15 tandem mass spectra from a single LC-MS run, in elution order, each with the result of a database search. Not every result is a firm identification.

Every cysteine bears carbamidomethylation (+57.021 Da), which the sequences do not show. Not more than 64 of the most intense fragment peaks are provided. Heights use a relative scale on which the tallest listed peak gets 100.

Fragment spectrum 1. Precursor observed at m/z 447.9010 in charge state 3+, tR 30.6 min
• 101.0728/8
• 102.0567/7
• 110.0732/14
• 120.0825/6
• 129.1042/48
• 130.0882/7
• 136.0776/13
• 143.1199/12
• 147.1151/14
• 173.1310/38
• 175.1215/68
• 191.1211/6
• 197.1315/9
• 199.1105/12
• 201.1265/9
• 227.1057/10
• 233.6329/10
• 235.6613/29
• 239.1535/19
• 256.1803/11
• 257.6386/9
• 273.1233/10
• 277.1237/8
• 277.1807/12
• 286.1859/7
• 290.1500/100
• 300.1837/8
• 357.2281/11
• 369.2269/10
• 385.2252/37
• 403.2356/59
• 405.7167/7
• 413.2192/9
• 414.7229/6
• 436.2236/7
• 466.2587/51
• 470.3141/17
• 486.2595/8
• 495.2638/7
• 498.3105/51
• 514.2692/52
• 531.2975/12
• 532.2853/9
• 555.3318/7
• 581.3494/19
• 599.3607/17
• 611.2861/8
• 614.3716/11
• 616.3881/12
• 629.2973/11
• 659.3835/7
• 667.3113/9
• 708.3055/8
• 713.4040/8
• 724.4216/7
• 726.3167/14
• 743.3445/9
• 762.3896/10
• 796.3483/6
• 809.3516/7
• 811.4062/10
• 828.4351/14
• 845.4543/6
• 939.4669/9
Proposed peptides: no reliable match

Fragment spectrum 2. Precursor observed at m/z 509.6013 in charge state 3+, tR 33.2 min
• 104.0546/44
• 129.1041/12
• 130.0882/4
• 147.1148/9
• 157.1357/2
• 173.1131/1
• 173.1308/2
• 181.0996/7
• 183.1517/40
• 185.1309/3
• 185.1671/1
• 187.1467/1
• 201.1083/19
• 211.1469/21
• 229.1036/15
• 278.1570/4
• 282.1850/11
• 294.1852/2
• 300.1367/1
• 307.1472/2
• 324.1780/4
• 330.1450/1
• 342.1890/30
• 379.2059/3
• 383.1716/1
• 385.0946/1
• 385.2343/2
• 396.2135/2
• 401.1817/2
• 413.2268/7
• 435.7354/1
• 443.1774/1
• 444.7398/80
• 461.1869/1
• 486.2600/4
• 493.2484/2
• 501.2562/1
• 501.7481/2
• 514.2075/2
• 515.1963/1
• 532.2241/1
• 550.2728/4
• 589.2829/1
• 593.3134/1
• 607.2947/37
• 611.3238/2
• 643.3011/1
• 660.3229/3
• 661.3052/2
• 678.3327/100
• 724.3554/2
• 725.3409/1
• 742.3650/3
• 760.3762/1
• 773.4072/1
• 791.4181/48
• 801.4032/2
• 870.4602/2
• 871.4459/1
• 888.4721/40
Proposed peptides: unknown

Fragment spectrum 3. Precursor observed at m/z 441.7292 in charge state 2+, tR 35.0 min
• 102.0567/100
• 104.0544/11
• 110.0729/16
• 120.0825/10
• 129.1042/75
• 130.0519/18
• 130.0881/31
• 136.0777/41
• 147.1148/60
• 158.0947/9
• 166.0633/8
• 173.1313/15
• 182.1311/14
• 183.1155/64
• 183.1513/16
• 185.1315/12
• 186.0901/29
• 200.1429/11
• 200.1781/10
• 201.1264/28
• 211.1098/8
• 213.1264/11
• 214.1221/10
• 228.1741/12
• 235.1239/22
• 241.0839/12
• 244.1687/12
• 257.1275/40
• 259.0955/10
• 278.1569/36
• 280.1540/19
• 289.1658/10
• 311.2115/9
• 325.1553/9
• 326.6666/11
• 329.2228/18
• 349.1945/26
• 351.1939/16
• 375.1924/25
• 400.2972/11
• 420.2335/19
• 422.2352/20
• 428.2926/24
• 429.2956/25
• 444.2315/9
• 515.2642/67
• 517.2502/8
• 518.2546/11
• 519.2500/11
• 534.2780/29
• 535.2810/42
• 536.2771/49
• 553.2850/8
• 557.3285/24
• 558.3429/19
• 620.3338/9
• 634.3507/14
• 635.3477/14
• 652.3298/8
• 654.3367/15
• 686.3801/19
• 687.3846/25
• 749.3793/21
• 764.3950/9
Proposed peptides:
1. EVTCFVK 55%
2. something else 45%
Assigned peaks: 102.0567 [a1] | 120.0825 [immonium F] | 130.0881 [y1-NH3] | 147.1148 [y1] | 201.1264 [a2] | 211.1098 [b2-H2O] | 553.2850 [y4] | 654.3367 [y5]

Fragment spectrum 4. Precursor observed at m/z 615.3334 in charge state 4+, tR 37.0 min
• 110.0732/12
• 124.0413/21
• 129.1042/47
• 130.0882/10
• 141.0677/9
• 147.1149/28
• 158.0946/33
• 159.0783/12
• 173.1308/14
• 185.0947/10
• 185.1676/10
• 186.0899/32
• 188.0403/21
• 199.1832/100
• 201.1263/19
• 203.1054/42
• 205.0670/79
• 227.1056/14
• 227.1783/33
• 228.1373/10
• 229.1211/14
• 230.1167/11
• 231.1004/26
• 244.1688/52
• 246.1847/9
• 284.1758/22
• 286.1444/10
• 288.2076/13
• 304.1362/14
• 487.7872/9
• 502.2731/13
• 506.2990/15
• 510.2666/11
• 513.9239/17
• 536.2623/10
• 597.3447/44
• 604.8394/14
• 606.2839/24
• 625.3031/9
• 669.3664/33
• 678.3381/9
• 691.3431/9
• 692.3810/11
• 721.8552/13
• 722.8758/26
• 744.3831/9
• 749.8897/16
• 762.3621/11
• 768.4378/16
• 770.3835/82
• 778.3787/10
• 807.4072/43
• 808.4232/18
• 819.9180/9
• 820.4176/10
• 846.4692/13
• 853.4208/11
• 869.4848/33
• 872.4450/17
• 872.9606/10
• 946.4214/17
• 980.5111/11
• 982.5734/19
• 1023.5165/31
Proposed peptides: not identified

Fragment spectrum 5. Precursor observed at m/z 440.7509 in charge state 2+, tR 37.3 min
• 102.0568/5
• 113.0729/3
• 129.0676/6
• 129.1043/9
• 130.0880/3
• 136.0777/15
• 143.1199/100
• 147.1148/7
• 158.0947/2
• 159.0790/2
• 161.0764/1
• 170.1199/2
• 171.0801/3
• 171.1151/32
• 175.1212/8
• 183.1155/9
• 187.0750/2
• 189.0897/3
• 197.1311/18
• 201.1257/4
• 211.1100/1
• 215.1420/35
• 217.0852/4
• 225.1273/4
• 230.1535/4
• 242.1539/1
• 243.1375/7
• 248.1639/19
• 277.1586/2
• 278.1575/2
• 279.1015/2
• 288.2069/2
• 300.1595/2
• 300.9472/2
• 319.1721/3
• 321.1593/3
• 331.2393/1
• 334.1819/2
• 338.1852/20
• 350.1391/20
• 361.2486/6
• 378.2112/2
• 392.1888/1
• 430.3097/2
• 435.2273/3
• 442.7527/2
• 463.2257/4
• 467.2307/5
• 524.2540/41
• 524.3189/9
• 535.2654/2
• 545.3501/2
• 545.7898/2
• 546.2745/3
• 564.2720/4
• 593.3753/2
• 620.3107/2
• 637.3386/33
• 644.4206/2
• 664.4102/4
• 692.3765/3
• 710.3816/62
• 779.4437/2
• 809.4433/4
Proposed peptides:
1. AVADYLTK 90%
Assigned peaks: 129.1043 [y1-H2O] | 130.0880 [y1-NH3] | 136.0777 [immonium Y] | 143.1199 [a2] | 147.1148 [y1] | 159.0790 [AD-CO internal] | 171.1151 [b2] | 187.0750 [AD internal] | 197.1311 [LT-H2O internal] | 215.1420 [LT internal] | 230.1535 [y2-H2O] | 242.1539 [b3] | 248.1639 [y2] | 277.1586 [YL internal] | 279.1015 [DY internal] | 350.1391 [ADY internal] | 361.2486 [y3] | 392.1888 [DYL internal] | 463.2257 [ADYL internal] | 524.3189 [y4] | 692.3765 [y6-H2O] | 710.3816 [y6]

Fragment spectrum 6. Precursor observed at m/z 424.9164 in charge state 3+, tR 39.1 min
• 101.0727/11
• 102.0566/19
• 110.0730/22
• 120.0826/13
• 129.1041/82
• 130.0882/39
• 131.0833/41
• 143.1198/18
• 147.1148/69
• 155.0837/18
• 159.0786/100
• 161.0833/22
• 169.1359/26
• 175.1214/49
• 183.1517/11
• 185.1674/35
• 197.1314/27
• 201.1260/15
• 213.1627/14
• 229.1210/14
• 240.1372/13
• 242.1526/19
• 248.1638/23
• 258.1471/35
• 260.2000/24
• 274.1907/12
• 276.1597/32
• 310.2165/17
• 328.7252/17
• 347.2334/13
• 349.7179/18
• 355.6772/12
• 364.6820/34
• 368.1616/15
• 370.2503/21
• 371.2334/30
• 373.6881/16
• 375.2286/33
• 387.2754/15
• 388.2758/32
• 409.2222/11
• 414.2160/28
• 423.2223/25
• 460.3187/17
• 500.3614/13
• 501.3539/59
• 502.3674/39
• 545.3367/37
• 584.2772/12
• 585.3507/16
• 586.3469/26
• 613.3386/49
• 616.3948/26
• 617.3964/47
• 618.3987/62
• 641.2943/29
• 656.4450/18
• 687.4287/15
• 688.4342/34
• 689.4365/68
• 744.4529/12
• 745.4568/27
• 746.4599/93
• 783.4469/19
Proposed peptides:
1. RKAQEAVLAMR 30%
2. something else 70%
Assigned peaks: 175.1214 [y1] | 585.3507 [a5] | 613.3386 [b5] | 783.4469 [b7]

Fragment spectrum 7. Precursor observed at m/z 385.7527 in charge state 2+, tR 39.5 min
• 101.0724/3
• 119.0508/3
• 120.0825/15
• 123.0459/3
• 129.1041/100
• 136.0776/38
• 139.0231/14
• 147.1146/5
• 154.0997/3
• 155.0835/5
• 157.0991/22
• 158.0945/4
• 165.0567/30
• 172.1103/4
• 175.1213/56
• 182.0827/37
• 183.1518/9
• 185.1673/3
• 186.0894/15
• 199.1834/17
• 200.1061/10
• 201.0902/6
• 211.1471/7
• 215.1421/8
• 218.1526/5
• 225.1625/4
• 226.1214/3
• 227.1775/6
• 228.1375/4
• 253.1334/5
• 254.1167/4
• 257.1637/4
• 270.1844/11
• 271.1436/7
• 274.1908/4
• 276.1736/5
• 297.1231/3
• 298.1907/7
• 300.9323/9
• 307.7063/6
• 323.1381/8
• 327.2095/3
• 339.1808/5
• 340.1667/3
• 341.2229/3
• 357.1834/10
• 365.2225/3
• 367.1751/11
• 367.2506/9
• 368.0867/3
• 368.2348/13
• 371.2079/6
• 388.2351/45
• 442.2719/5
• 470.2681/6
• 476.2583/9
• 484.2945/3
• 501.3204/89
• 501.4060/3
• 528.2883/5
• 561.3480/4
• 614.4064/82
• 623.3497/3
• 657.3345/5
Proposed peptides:
1. GVILNVR 85%
2. something else 15%
Assigned peaks: 129.1041 [a2] | 157.0991 [b2] | 158.0945 [y1-NH3] | 175.1213 [y1] | 199.1834 [IL-CO internal] | 227.1775 [IL internal] | 228.1375 [LN internal] | 257.1637 [y2-NH3] | 270.1844 [b3] | 274.1908 [y2] | 307.7063 [y5^2] | 327.2095 [LNV internal] | 341.2229 [ILN internal] | 371.2079 [y3-NH3] | 388.2351 [y3] | 484.2945 [y4-NH3] | 501.3204 [y4] | 614.4064 [y5]

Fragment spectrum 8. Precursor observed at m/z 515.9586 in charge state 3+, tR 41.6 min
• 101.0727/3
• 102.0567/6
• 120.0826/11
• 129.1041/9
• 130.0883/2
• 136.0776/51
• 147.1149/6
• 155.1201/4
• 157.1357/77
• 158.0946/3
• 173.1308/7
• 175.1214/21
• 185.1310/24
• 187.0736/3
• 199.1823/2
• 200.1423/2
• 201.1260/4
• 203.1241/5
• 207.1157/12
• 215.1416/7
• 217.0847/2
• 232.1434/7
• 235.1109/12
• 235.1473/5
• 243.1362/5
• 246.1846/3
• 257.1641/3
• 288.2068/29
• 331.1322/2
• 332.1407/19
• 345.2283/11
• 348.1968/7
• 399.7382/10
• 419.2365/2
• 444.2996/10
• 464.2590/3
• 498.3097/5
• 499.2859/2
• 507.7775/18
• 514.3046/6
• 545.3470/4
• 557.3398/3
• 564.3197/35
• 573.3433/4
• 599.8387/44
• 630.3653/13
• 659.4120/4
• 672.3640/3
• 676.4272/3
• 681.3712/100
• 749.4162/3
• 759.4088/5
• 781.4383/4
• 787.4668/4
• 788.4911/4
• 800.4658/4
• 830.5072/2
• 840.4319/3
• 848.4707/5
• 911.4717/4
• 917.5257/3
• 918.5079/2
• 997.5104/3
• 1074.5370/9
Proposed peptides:
1. AIYALSEGARPELR 99%
Assigned peaks: 102.0567 [immonium E] | 136.0776 [immonium Y] | 157.1357 [a2] | 158.0946 [y1-NH3] | 173.1308 [LS-CO internal] | 175.1214 [y1] | 185.1310 [b2] | 187.0736 [EG internal] | 201.1260 [LS internal] | 207.1157 [YA-CO internal] | 215.1416 [EL-CO internal] | 217.0847 [SE internal] | 235.1109 [YA internal] | 243.1362 [EL internal] | 288.2068 [y2] | 348.1968 [b3] | 399.7382 [y7^2] | 419.2365 [b4] | 464.2590 [y8^2] | 507.7775 [y9^2] | 514.3046 [y4] | 564.3197 [y10^2] | 599.8387 [y11^2] | 672.3640 [y12-H2O^2] | 681.3712 [y12^2] | 781.4383 [y7-NH3] | 997.5104 [y9-NH3]
Likely also present: KLGFVGGQEGEVIGR (3+), giving 232.1434 [y2] | 345.2283 [y3] | 444.2996 [y4] | 573.3433 [y5] | 630.3653 [y6] | 759.4088 [y7]

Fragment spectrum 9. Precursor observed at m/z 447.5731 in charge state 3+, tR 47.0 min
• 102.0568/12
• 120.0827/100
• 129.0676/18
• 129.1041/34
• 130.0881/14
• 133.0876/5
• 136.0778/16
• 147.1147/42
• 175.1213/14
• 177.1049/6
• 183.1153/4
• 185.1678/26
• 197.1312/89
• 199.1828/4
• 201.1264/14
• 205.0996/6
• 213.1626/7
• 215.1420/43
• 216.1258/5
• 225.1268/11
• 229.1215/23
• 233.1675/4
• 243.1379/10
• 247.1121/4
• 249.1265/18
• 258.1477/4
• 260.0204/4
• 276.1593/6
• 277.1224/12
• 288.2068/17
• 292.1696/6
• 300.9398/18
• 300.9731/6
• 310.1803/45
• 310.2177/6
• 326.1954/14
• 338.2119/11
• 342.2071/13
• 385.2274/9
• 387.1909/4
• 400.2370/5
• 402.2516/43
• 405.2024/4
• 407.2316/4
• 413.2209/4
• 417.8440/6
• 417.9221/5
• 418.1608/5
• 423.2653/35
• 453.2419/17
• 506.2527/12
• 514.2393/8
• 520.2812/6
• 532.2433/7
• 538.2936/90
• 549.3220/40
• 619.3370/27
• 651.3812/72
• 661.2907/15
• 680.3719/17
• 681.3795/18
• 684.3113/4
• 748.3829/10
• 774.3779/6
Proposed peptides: no confident match

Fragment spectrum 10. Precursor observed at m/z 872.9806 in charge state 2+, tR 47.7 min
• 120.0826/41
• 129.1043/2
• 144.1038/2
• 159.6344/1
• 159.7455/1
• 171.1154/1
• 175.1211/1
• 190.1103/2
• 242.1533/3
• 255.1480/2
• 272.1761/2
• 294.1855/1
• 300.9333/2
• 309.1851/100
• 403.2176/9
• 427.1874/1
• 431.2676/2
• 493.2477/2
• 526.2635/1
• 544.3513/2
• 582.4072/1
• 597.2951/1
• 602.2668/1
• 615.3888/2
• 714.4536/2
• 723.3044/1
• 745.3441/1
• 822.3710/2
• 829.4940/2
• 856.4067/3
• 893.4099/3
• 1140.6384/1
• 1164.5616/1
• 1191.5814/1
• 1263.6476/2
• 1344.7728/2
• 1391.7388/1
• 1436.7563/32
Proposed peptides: not identified

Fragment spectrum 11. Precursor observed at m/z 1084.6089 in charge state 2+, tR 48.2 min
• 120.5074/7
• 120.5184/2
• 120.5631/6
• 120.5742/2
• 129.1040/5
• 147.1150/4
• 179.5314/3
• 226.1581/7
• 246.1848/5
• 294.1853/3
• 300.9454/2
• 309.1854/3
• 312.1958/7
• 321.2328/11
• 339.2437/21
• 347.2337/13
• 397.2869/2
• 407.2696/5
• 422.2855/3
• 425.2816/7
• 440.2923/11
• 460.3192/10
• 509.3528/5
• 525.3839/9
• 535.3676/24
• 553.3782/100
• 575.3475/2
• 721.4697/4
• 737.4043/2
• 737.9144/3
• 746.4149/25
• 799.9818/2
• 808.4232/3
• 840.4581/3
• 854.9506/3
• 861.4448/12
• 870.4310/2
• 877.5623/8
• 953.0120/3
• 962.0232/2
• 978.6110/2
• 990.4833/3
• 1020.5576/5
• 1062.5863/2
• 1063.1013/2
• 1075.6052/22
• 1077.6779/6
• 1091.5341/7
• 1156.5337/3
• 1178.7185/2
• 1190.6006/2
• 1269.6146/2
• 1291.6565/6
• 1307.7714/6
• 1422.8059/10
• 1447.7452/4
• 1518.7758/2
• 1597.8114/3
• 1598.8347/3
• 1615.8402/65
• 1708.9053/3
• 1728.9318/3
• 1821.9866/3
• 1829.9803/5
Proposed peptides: none found

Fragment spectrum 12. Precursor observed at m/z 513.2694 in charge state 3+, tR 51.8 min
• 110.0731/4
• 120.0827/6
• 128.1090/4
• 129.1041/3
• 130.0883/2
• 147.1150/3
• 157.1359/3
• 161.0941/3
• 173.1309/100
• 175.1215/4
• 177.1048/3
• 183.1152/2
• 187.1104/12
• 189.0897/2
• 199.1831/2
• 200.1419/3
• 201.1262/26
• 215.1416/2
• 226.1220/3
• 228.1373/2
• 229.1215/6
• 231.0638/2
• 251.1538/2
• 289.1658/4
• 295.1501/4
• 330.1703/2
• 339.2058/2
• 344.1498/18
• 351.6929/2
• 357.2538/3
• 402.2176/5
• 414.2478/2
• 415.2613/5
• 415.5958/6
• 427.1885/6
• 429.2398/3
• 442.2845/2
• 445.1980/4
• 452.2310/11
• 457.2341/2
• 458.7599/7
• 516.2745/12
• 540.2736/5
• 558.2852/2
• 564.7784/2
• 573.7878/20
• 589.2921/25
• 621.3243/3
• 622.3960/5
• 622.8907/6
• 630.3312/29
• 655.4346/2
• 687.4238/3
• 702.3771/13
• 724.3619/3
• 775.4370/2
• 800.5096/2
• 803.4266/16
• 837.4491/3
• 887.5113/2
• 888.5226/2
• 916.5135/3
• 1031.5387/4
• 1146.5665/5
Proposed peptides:
1. ESYIELTIQANEK 55%
2. something else 45%
Assigned peaks: 129.1041 [y1-H2O] | 130.0883 [y1-NH3] | 147.1150 [y1] | 189.0897 [a2] | 295.1501 [y5^2] | 351.6929 [y6^2] | 402.2176 [y7^2] | 458.7599 [y8^2] | 589.2921 [y5] | 702.3771 [y6] | 803.4266 [y7] | 916.5135 [y8]

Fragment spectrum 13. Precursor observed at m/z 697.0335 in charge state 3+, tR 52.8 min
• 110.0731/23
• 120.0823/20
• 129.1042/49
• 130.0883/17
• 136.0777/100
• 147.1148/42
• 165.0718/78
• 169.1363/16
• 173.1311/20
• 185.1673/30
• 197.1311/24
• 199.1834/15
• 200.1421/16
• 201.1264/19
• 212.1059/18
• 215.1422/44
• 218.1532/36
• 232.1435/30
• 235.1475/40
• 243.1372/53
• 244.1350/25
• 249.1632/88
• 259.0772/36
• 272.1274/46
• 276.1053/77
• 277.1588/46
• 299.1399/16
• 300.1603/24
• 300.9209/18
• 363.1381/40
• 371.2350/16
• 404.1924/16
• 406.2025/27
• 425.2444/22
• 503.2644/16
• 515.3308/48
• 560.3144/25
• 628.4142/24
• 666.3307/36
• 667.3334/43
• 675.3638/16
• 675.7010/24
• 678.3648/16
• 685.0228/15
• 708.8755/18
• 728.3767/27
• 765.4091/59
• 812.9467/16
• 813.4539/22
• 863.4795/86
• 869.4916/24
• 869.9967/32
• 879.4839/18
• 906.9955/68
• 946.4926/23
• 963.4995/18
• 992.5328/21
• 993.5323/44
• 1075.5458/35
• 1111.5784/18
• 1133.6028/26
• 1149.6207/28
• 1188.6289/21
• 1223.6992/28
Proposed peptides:
1. M[Oxidation]QSPVLDLLEEEKGEQVK with an M+1 precursor 90%
Assigned peaks: 129.1042 [y1-H2O] | 130.0883 [y1-NH3] | 147.1148 [y1] | 212.1059 [b2-CH4SO] | 259.0772 [b2-NH3] | 276.1053 [b2] | 299.1399 [b3-CH4SO] | 363.1381 [b3] | 425.2444 [PVLD internal] | 560.3144 [y5] | 675.3638 [parent-CH4SO^3] | 675.7010 [parent-CH4SO^3 13C] | 708.8755 [y12^2] | 863.4795 [y15^2] | 906.9955 [y16^2] | 946.4926 [y8] | 1075.5458 [y9] | 1188.6289 [y10]
Likely also present: LEGVNLVYVGDGR (2+), giving 232.1435 [y2] | 243.1372 [b2] | 300.1603 [b3] | 404.1924 [y4] | 503.2644 [y5] | 666.3307 [y6] | 992.5328 [y9]

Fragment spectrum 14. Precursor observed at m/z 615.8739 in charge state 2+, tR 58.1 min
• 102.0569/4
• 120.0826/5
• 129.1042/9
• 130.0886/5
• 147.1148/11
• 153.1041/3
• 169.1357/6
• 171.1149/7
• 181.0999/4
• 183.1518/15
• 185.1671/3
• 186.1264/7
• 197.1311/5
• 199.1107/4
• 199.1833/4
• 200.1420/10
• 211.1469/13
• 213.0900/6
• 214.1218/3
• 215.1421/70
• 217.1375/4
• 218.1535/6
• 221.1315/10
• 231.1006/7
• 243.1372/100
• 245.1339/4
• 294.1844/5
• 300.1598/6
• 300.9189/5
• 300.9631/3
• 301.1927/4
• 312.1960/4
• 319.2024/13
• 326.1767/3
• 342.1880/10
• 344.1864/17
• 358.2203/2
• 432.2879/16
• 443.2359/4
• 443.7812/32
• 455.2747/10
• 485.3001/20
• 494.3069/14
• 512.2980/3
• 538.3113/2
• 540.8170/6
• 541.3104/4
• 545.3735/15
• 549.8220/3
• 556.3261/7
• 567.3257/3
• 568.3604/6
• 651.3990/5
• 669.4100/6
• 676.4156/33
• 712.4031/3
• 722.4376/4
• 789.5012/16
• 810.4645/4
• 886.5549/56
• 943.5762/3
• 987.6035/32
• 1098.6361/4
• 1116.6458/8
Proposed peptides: none found

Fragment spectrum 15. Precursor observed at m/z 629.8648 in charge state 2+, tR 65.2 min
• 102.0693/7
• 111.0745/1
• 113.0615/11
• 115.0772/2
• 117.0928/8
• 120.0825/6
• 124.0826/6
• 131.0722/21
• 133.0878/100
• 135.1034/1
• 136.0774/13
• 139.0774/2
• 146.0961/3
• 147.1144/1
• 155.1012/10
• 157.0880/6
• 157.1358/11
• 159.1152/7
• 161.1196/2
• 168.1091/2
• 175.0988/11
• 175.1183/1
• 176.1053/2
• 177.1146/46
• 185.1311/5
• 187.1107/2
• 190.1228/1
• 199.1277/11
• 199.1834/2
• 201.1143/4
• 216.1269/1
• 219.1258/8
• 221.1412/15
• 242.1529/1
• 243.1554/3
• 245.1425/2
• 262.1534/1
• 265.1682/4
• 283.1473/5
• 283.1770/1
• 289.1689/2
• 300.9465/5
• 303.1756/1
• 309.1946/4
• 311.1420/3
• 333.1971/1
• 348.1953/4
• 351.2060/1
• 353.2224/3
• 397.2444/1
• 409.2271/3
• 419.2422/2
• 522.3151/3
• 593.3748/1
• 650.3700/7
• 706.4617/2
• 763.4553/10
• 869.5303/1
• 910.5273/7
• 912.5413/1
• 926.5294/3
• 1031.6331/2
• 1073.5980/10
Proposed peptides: not identified

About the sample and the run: Proteolysis was carried out with trypsin. Spectra were acquired by HCD fragmentation; the instrument was Q Exactive HF-X.